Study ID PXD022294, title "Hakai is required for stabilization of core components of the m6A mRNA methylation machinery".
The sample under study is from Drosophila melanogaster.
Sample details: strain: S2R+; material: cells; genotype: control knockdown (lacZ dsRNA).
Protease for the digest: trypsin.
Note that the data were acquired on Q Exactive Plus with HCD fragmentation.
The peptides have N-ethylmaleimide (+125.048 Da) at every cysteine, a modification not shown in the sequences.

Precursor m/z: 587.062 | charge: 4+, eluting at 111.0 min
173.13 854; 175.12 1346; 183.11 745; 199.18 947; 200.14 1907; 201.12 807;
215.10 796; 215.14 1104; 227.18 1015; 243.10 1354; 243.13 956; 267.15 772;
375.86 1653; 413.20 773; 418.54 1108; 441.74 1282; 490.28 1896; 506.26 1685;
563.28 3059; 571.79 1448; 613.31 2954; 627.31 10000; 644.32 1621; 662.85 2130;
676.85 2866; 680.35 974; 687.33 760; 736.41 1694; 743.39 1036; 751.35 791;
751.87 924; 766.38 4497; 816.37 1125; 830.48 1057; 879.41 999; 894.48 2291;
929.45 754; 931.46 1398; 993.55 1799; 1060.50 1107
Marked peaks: 173.13 -> y_3++; 736.41 -> y_6; 894.48 -> y_8; 993.55 -> y_9; 441.74 -> b_7++; 506.26 -> b_8++; 563.28 -> b_9++; 375.86 -> b_9+++; 627.31 -> b_10++; 418.54 -> b_10+++; 676.85 -> b_11++; 830.48 -> y_8-CH4SO
Best candidate: RRGHVFEENQVVGTPM[Oxidation]FVVK (90%)
Elemental formula: C104H165N31O29S; Protein's organism: Drosophila melanogaster; Precursor neutral mass: 2344.219 Da; Residues the ladder does not order: R1-E7, G13-T14, P15-F17, V18-K20